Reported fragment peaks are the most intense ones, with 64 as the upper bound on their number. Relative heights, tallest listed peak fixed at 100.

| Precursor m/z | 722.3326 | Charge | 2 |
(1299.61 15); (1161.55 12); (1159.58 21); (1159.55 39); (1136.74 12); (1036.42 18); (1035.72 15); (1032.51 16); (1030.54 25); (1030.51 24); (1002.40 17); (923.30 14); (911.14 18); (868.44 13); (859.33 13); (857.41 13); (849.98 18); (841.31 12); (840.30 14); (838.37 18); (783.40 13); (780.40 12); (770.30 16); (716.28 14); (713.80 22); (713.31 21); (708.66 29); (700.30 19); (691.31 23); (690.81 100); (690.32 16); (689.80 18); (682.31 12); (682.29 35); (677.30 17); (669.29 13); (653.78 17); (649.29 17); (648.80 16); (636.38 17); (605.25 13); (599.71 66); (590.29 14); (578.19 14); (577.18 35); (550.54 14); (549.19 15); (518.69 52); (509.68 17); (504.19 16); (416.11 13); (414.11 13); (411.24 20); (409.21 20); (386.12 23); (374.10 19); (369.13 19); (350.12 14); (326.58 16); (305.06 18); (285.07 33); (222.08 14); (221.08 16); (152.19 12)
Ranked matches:
* M[Oxidation]HEYSGSNLYVK: 99%
PTMs: oxidation on M1
Error: +0.4 ppm
Explained intensity: 31%
Cleavages seen: 8 of 11
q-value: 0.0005
Measured neutral mass: 1442.651 Da
Residues whose order the peaks leave open: G6-S7, N8-L9, V11-K12
Matched peaks: 285.07: b2, 386.12: a3, 409.21: y3, 414.11: b3, 518.69: b9(2+), 549.19: a4, 577.18: b4, 578.19: b4 isotope, 599.71: b10(2+), 636.38: y5, 648.80: y11(2+), 713.31: precursor-18(2+), 780.40: y7, 1030.54: y9, 1159.55: y10

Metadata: The sample is from Euglena gracilis. Conditions of this sample: strain: NIES-48; material: cells; treatment: anaerobic (sealed, dark, no shaking, 2 days); medium: nitrogen-free modified Cramer-Myers medium pH 3.5; extract: K-epsilon-GG ubiquitin remnant peptide enrichment; method: timsTOF HT, 60 min gradient, DDA. The enzyme used for digestion was trypsin. Low-resolution MS/MS; allow 0.5 m/z on fragment masses.